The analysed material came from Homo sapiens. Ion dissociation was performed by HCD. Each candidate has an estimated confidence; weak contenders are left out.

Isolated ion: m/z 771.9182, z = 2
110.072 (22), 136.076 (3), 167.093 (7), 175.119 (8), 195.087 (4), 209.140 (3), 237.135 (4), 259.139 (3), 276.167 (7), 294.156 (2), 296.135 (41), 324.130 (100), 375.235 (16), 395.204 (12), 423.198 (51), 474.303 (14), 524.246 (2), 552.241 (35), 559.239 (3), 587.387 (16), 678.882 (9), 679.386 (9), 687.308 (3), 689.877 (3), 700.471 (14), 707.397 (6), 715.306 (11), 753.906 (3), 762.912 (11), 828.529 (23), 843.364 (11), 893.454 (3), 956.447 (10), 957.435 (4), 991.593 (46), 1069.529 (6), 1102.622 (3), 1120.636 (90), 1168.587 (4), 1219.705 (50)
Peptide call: [+42.0106]-SGHVEYQILVVTR
Confidence in the match: very high
Close rivals: n/a
PTMs: acetylation on the N-terminus
Monoisotopic mass: 1541.8202 Da
Explained intensity: 97%
From protein: HCLS1-binding protein 3 (HS1BP3, Q53T59)
Order taken from the database: none
Peak identities:
110.072 22 Imm-H
136.076 3 Imm-Y
167.093 7 internal GH-CO
175.119 8 y1
195.087 4 internal GH
209.140 3 internal HV-CO
237.135 4 internal HV
259.139 3 y2-NH3
276.167 7 y2
294.156 2 internal GHV
296.135 41 a3
324.130 100 b3
375.235 16 y3
395.204 12 a4
423.198 51 b4
474.303 14 y4
524.246 2 a5
552.241 35 b5
559.239 3 n/a
587.387 16 y5
678.882 9 y11^2+
679.386 9 y11^2+ 13C
687.308 3 a6
689.877 3 n/a
700.471 14 y6
707.397 6 y12^2+
715.306 11 b6
753.906 3 n/a
762.912 11 p-H2O^2+
828.529 23 y7
843.364 11 b7
893.454 3 n/a
956.447 10 b8
957.435 4 n/a
991.593 46 y8
1069.529 6 b9
1102.622 3 y9-H2O
1120.636 90 y9
1168.587 4 n/a
1219.705 50 y10